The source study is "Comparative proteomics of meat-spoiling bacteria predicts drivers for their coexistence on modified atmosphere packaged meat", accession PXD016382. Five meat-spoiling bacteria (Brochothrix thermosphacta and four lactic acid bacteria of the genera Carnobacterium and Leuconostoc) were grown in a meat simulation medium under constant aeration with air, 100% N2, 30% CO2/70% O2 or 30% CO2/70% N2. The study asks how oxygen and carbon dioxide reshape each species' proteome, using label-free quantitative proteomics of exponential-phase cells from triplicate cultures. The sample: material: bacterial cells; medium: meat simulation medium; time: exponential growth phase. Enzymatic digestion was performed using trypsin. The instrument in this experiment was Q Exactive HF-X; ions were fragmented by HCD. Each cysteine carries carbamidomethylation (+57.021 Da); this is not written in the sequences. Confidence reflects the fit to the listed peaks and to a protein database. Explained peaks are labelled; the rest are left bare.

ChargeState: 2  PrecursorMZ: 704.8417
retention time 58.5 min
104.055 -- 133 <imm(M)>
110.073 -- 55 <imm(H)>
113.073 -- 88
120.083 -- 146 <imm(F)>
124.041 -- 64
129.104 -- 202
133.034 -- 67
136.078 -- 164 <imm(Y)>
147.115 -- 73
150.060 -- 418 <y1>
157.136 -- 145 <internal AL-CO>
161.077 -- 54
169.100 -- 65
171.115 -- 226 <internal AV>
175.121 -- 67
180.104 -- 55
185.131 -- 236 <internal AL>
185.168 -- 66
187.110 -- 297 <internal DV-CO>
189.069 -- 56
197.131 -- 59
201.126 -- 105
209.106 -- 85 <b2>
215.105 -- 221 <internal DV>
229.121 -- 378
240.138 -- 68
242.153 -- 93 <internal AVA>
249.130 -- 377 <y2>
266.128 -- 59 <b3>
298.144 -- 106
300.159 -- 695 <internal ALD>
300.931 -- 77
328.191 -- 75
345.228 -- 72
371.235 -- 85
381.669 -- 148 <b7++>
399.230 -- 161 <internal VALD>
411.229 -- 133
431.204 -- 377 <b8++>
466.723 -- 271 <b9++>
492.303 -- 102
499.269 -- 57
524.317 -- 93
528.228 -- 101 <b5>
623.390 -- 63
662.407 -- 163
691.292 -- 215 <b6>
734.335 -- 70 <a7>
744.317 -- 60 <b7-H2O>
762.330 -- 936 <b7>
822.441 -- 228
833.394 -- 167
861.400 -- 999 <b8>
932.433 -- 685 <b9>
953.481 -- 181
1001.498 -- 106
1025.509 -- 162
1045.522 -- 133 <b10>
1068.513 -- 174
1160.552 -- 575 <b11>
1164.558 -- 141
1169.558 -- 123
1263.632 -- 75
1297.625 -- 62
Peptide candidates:
1. AHGFDYAVALDVM (prob. 99%)
Molecular formula: C64H93N15O19S
Calculated monoisotopic mass: 1407.6493 Da
Intensity explained: 67%
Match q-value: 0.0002
Source protein: Alanine dehydrogenase (ald, A0AAW9JKQ8)
Protein positions: 358-370
Residues the ladder does not order: A1-H2, F4-D5
Probably co-isolated: IDVPAELLVYGATCIHQSK, charge 3, m/z 705.38; its peaks: 147.115 -> y1 | 229.121 -> b2 | 328.191 -> b3 | 499.269 -> y4 | 1001.498 -> y9 | 1164.558 -> y10 | 1263.632 -> y11